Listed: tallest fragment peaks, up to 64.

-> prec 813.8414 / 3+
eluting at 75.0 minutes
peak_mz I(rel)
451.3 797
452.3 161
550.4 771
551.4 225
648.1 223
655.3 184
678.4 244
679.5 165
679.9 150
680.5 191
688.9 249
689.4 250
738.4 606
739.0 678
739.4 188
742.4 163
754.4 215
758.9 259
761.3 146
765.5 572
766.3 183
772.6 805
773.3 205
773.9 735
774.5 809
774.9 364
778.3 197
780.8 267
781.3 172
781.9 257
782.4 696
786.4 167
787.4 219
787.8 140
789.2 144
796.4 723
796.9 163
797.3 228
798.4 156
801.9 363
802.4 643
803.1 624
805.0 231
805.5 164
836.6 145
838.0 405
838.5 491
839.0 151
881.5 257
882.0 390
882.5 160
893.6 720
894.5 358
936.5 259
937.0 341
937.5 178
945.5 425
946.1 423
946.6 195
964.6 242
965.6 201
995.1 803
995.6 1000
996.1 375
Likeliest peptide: [TMTpro]-K[TMTpro]PTVALSAVAGASQVK[TMTpro] - 99%
Molecular formula: C91[13C]21H194N22[15N]6O30
Calculated mass: 2438.5042 Da
Precursor error: -0.8 ppm
Share of listed intensity explained: 40%
Cleavages seen: 8 of 15
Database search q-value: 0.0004
Protein: GATOR2 complex protein WDR59 (WDR59, Q6PJI9)
Location: 140-155
Neutral mass: 2438.502 Da
Order not fixed by the main ion series: K1-A8
Ion assignments:
451.3 → y1
452.3 → y1+i
550.4 → y2
551.4 → y2+i
678.4 → y3
688.9 → b8²⁺
739.0 → b9²⁺
765.5 → y4
766.3 → y4+i
774.5 → b10²⁺
802.4 → b11²⁺
836.6 → y5
838.5 → b12²⁺
882.0 → b13²⁺
893.6 → y6
894.5 → y6+i
945.5 → b14²⁺
964.6 → y7
995.6 → b15²⁺

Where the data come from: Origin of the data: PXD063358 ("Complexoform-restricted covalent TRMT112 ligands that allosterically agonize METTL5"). The sample analysed here came from Homo sapiens. Cleavage enzyme: trypsin. Fragmentation was carried out by CID. Fragment tolerance: 0.5 m/z.